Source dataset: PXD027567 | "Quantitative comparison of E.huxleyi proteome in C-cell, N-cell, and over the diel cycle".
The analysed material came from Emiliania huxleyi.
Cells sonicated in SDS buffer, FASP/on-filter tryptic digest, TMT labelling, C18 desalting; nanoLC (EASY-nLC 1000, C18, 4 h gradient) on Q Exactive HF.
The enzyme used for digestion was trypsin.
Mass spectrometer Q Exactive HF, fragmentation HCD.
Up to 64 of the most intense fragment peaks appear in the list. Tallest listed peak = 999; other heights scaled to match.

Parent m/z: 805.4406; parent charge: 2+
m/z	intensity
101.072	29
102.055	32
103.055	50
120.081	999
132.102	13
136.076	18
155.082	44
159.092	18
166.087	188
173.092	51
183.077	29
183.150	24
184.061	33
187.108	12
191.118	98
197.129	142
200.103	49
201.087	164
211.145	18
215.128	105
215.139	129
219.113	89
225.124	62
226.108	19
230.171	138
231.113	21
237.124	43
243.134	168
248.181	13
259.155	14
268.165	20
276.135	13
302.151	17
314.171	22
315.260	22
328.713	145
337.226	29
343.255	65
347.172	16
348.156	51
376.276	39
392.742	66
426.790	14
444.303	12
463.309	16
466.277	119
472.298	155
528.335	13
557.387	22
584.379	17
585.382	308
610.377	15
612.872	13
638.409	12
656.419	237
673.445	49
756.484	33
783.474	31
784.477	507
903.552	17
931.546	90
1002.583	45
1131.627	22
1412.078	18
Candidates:
- (+229.16)-LELAQFAELEAF (very strong)
PTMs: a TMT 6/10/11-plex tag on the N-terminus; Intensity explained: 75%; Source protein: ATP synthase subunit alpha, chloroplastic (atpA, Q4G397)
Marked peaks: imm Q (101.072); imm E (102.055); imm F (120.081); y1 (166.087); AE-CO internal (173.092); AE-H2O internal (183.077); AQ internal (200.103); AE internal (201.087); EL-CO internal (215.139); y2-H2O (219.113); EL-H2O internal (225.124); cleaved tag (230.171); y2 (237.124); EL internal (243.134); QF internal (276.135); ELA internal (314.171); a1 (315.260); b1 (343.255); AQF internal (347.172); y3-H2O (348.156); a2 (444.303); b2 (472.298); a3 (557.387); b3 (585.382); b4-H2O (638.409); b4 (656.419); a5 (756.484); b5 (784.477); a6 (903.552); b6 (931.546); b7 (1002.583); b8 (1131.627)